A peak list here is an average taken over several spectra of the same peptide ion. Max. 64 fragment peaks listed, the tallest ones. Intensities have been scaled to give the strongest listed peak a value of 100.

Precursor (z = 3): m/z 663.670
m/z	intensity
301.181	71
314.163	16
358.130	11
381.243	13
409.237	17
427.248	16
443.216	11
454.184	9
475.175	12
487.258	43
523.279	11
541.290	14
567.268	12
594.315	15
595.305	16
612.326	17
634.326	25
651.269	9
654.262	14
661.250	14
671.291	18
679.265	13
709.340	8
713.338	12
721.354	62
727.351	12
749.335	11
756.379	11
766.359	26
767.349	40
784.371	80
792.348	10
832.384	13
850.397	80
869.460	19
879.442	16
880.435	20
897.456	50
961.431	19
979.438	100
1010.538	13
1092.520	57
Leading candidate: EALINADGIIEESFWPGK
Confidence in the match: very strong, 99%
Modifications: none
Formula: C91H137N21O29
Intensity explained: 85%
Cleavages seen: 13 of 17
Order not shown by the fragments: E1-L3, P16-K18
Assignments: y3 301.181 | y4 487.258 | y5 634.326 | y6 721.354 | y7 850.397 | y8 979.438 | y9 1092.520 | b3 314.163 | b4 427.248 | b5 541.290 | b6 612.326 | b7 727.351 | b8 784.371 | b9 897.456 | b10 1010.538 | y7-H2O 832.384 | y8-H2O 961.431 | b4-H2O 409.237 | b5-H2O 523.279 | b6-H2O 594.315 | b6-NH3 595.305 | b7-H2O 709.340 | b8-H2O 766.359 | b8-NH3 767.349 | b9-H2O 879.442 | b9-NH3 880.435 | a8 756.379 | a9 869.460 | internal NADG 358.130

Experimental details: This sample is of Zea mays origin. The peptide ions were fragmented by CID.